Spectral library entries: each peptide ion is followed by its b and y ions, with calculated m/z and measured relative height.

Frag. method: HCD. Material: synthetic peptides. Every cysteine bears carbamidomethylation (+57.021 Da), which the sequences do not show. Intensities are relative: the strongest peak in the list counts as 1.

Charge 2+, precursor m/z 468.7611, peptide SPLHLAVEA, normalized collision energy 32
185.092|0.03 [b2]
219.098|0.10 [y2]
274.663|0.05 [b5²⁺]
298.176|0.01 [b3]
310.182|0.17 [b6²⁺]
318.166|0.02 [y3]
359.716|0.05 [b7²⁺]
424.237|0.02 [b8²⁺]
435.235|0.24 [b4]
548.319|0.32 [b5]
619.356|1.00 [b6]
718.425|0.48 [b7]
847.467|0.10 [b8]

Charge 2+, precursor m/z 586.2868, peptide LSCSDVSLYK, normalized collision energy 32
147.113|0.22 [y1]
201.123|0.45 [b2]
310.176|0.37 [y2]
361.154|0.04 [b3]
423.260|0.15 [y3]
448.186|0.01 [b4]
486.229|0.46 [y8²⁺]
510.292|0.47 [y4]
529.745|0.08 [y9²⁺]
563.213|0.04 [b5]
609.361|0.31 [y5]
662.281|0.07 [b6]
724.388|0.42 [y6]
749.313|0.03 [b7]
811.420|0.96 [y7]
971.450|1.00 [y8]
1058.482|0.91 [y9]

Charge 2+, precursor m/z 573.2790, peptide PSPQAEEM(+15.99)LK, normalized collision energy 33
147.113|0.08 [y1]
185.092|0.17 [b2]
260.197|0.02 [y2]
407.232|0.02 [y3]
410.203|0.02 [b4]
432.710|0.02 [y7²⁺]
481.241|1.00 [b5]
524.753|0.08 [y9²⁺]
536.275|0.04 [y4]
665.317|0.06 [y5]
736.355|0.25 [y6]
864.413|0.08 [y7]
961.466|0.21 [y8]
1048.498|0.07 [y9]

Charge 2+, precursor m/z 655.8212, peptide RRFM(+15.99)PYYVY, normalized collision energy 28
182.081|0.30 [y1]
281.150|0.38 [y2]
304.160|0.04 [b4²⁺]
313.210|0.11 [b2]
434.218|0.26 [b6²⁺]
444.213|0.04 [y3]
460.278|0.06 [b3]
515.750|0.79 [b7²⁺]
565.284|1.00 [b8²⁺]
607.313|0.15 [b4]
704.329|0.16 [y5]
867.429|0.02 [b6]
1030.493|0.03 [b7]

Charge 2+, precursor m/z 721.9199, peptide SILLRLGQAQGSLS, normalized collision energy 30
106.050|0.11 [y1]
201.123|1.00 [b2]
219.134|0.43 [y2]
314.207|0.50 [b3]
363.187|0.11 [y4]
491.246|0.15 [y5]
540.830|0.12 [b10²⁺]
562.283|0.12 [y6]
569.341|0.30 [b11²⁺]
583.393|0.52 [b5]
612.857|0.25 [b12²⁺]
696.477|0.34 [b6]
753.498|0.32 [b7]
860.447|0.08 [y9]
881.557|0.69 [b8]
952.594|0.62 [b9]
1016.548|0.23 [y10]
1080.652|0.66 [b10]
1129.632|0.23 [y11]
1137.674|0.26 [b11]
1224.706|0.65 [b12]
1242.716|0.21 [y12]